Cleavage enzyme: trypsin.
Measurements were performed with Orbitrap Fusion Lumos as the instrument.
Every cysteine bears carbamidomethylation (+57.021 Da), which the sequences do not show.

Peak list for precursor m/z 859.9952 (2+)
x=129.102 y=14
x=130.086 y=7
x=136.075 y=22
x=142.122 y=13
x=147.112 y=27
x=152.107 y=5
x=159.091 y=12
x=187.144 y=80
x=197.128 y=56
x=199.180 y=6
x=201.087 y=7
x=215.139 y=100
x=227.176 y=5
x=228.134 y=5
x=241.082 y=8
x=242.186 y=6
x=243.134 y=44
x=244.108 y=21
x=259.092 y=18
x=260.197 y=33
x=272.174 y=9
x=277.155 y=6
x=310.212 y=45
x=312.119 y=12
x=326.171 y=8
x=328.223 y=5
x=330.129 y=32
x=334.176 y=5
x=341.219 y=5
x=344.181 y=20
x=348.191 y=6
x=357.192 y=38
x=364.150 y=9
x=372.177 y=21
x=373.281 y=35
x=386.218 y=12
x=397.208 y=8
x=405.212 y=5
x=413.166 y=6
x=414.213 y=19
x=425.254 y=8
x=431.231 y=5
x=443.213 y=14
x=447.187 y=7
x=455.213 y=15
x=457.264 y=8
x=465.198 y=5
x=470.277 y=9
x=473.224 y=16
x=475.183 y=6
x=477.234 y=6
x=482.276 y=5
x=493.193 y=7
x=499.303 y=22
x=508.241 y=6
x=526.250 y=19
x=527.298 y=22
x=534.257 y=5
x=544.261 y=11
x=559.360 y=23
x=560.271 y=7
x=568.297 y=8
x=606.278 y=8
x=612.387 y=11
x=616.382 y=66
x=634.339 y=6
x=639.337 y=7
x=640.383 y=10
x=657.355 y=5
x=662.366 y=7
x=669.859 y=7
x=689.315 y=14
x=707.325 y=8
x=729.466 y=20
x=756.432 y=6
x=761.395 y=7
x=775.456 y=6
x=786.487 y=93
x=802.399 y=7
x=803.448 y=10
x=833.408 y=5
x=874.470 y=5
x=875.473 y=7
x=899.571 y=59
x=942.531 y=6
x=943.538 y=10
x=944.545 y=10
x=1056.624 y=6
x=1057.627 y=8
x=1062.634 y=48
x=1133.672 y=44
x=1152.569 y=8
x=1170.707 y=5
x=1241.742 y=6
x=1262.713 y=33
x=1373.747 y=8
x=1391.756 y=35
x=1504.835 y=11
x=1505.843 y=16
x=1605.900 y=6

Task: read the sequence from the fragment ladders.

A precursor at m/z 859.9952 with charge 2+ means a neutral mass of 1717.976 Da.

y series from the C-terminal end, starting value H2O + H+ (19.018):
y1 147.112: +128.094 = K
y2 260.197: +113.085 = L/I
y3 373.281: +113.084 = L/I
y4 559.360: +186.079 = W
y5 616.382: +57.022 = G
y6 729.466: +113.084 = L/I
y7 786.487: +57.021 = G
y8 899.571: +113.084 = L/I
y9 1062.634: +163.063 = Y
y10 1133.672: +71.038 = A
y11 1262.713: +129.041 = E
y12 1391.756: +129.043 = E
y13 1504.835: +113.079 = L/I
y14 1605.900: +101.065 = T
How far from the last y ion to MH+? 113.08 = L/I

b ladder from the N-terminus, baseline proton = 1.007:
b2 215.139: +214.132 = a gap that fits L/I + T (order open)
b3 328.223: +113.084 = L/I
b4 457.264: +129.041 = E

The peptide matched here is ITIEEAYLGIGWLLK; its mass is calculated as 1717.965 Da. Caveat: nothing in these steps tells L from I.

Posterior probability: 90%
Labelled peaks:
215.139  b2
786.487  y7
187.144  a2
616.382  y5
899.571  y8
197.128  b2-H2O
1062.634  y9
310.212  b3-H2O
1133.672  y10
243.134  int. IE
357.192  int. IGW
1391.756  y12
373.281  y3
260.197  y2
1262.713  y11
330.129  int. EEA
147.112  y1
559.360  y4
136.075  immonium Y
244.108  int. GW
372.177  int. IEE
729.466  y6
344.181  int. TIE
414.213  int. GIGW
259.092  int. EE
473.224  int. TIEE
1505.843  y13+i
129.102  y1-H2O
443.213  int. IEEA
159.091  immonium W
312.119  int. EEA-H2O
1504.835  y13
803.448  y14(2+)
470.277  int. IGWL
364.150  int. EAY
457.264  b4
568.297  b5-H2O
326.171  int. TIE-H2O
241.082  int. EE-H2O
1373.747  y12-H2O
130.086  y1-NH3
802.399  b7-H2O
493.193  int. EEAY
639.337  b6-H2O
201.087  int. EA
199.180  int. LL-CO
1605.900  y14
277.155  int. YL
477.234  int. EAYL
242.186  y2-H2O
348.191  int. AYL
341.219  int. LGIG
405.212  int. AYLG
228.134  int. GIG
334.176  int. YLG
328.223  b3
227.176  int. LL